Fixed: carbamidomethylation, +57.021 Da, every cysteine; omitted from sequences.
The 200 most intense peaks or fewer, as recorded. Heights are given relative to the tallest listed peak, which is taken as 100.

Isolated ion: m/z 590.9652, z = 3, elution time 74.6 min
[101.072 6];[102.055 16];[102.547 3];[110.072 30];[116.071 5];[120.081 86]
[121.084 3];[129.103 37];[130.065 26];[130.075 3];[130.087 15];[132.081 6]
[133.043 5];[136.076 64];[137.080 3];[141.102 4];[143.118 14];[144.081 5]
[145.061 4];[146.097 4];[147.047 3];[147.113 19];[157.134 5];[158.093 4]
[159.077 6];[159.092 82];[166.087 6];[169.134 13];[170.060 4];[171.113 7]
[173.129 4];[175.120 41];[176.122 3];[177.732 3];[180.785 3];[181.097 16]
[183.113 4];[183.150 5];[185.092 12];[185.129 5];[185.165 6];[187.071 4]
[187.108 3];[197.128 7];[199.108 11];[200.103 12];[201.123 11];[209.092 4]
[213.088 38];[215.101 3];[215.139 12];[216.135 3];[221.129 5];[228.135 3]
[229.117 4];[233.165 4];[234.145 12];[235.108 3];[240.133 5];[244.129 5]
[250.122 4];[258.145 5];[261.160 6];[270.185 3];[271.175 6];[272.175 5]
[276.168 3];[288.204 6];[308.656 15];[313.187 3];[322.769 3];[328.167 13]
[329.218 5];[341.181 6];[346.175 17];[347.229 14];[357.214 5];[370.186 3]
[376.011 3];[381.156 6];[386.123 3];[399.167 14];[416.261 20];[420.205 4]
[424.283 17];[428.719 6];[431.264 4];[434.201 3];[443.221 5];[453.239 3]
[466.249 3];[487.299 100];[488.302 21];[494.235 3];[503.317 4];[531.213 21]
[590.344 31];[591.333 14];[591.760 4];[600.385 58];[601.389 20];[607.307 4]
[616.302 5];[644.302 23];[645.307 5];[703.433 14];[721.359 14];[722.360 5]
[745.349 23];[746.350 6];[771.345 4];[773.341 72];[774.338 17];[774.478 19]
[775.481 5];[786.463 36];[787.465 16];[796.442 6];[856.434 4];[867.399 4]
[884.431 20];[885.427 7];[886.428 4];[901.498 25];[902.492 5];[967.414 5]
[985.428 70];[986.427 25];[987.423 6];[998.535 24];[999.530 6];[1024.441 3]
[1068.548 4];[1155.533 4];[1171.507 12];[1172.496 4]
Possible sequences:
#1 SGDRDLEPDWLAQLR | 99%
Modified residues: none; Formula: C76H119N23O26; Theoretical neutral mass: 1769.8697 Da; Mass error: +2.3 ppm; Bonds covered: 11 of 14; Precursor neutral mass: 1769.874 Da
Annotated peaks: 101.072 is immonium Q | 102.055 is immonium E | 145.061 is b2 | 157.134 is internal LA-CO | 158.093 is y1-NH3 | 159.092 is immonium W | 175.120 is y1 | 176.122 is y1 isotope | 185.092 is internal PD-CO | 185.129 is internal LA | 200.103 is internal AQ | 201.123 is internal DL-CO | 213.088 is internal PD | 229.117 is internal DL | 271.175 is y2-NH3 | 288.204 is y2 | 313.187 is internal LAQ | 399.167 is b4-NH3 | 416.261 is y3 | 487.299 is y4 | 488.302 is y4 isotope | 531.213 is b5 | 600.385 is y5 | 601.389 is y5 isotope | 644.302 is b6 | 645.307 is b6 isotope | 745.349 is a7 | 746.350 is a7 isotope | 773.341 is b7 | 774.338 is b7 isotope | 786.463 is y6 | 787.465 is y6 isotope | 901.498 is y7 | 967.414 is b9-H2O | 985.428 is b9 | 986.427 is b9 isotope | 987.423 is b9 2nd isotope | 998.535 is y8 | 999.530 is y8 isotope | 1171.507 is b10

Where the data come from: This one is from Homo sapiens. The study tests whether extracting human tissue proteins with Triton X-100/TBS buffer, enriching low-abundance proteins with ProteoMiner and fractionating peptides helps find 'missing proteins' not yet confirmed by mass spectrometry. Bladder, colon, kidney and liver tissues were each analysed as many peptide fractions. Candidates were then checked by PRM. The digestion used trypsin. The method of fragmentation was HCD.